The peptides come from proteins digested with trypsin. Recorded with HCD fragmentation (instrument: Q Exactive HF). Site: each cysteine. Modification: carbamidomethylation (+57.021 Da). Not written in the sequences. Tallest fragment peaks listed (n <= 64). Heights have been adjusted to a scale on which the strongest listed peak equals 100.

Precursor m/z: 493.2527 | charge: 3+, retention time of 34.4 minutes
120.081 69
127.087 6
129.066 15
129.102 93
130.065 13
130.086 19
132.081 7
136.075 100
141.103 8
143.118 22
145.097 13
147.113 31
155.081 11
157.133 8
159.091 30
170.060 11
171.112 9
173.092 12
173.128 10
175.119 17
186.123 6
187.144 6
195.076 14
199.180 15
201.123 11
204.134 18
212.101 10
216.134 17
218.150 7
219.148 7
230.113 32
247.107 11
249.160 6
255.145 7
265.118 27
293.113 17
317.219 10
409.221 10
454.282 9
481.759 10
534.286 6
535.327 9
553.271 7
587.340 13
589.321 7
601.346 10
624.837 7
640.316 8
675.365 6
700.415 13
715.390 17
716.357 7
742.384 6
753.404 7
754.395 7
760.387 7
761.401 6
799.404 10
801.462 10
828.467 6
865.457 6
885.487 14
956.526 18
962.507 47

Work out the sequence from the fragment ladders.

The 3+ precursor at m/z 493.2527 corresponds to a neutral mass of 1476.736 Da.

y ions, from the C-terminus, starting at water plus a proton (19.018):
y1 147.113: +128.095 = K
y2 204.134: +57.021 = G
y3 317.219: +113.085 = L/I
y4 454.282: +137.063 = H
y5 601.346: +147.064 = F
y6 715.390: +114.044 = N
y7 828.467: +113.077 = L/I
y8 885.487: +57.020 = G
y9 956.526: +71.039 = A
MH+ exceeds the last y ion by 521.22, corresponding to a gap, left open

So far the sequence reads [521.22 Da]AGLNFHLGK, with masses in place of the unread parts. Leu and Ile weigh the same, so both are written L.

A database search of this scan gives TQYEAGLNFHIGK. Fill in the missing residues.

Gap 521.22 -> TQYE (521.212)
Whole peptide: calculated 1476.736 Da, measured 1476.736.

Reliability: very strong
Peak assignments: 120.08 (immonium F), 129.10 (y1-H2O), 130.09 (y1-NH3), 136.08 (immonium Y), 147.11 (y1), 186.12 (y2-H2O), 204.13 (y2), 212.10 (b2-H2O), 230.11 (b2), 317.22 (y3), 454.28 (y4), 534.29 (y10-H2O 2+), 601.35 (y5), 715.39 (y6), 828.47 (y7), 885.49 (y8), 956.53 (y9)